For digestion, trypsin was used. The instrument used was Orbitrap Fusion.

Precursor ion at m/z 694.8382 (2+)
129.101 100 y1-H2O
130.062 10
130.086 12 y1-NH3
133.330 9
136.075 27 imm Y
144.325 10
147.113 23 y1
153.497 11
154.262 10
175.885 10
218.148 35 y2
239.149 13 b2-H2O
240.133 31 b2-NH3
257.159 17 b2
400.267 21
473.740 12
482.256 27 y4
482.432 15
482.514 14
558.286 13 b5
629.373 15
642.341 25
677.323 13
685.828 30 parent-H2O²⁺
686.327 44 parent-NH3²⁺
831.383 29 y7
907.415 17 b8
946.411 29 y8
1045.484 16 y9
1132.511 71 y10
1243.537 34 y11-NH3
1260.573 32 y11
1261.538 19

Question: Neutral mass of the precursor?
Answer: That works out to 1387.662 Da: (m/z − 1.00728) × 2.

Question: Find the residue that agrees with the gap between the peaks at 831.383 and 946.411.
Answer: The residue matching the gap of 115.028 is aspartate (D), residue mass 115.027.

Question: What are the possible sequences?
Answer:
1) KQSVDFSDTYAK [secure, 99%]

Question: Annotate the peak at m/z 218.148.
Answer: The peak at m/z 218.148 belongs to y2, i.e. the last 2 residues (AK), charge 1+.